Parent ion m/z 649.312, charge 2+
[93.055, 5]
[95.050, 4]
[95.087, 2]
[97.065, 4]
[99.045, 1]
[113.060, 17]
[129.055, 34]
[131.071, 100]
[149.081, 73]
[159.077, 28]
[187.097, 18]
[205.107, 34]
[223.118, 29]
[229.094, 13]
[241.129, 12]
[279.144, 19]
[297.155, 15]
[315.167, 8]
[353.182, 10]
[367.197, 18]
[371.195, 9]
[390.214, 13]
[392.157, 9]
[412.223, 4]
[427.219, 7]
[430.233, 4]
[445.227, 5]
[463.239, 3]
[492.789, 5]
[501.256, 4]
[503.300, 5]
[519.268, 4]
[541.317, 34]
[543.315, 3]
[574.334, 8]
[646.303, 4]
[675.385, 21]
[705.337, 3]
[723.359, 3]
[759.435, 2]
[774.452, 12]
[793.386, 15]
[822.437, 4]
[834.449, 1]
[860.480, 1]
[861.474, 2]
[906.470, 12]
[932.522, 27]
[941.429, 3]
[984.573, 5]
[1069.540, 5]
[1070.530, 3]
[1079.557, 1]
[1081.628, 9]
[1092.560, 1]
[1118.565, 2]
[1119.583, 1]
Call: NNYLFENEVR [probable, 90%]
Calculated monoisotopic mass: 1296.6099 Da; Share of listed intensity explained: 8%; Source protein: Glycerol-3-phosphate dehydrogenase [NAD(+)] (PF3D7_1216200, Q8I5P5); Location: 38-47; Species: Plasmodium falciparum; Observed mass: 1296.609 Da
Assignments: 229.094 b(2) | 392.157 b(3) | 445.227 y(7)-NH3++ | 793.386 y(6) | 906.470 y(7) | 1069.540 y(8)

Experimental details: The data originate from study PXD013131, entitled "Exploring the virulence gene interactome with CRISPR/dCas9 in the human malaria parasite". In terms of species, the sample is from Plasmodium falciparum 3D7. The study identifies proteins associated with var virulence gene regulatory elements in Plasmodium falciparum by targeting a tagged, catalytically inactive Cas9 to var promoters or introns, cross-linking, and immunoprecipitating chromatin for label-free proteomics. A non-targeted dCas9 strain served as background control, with replicate immunoprecipitations per strain. enzyme=trypsin. MS/MS on Q Exactive HF-X, fragmentation by HCD.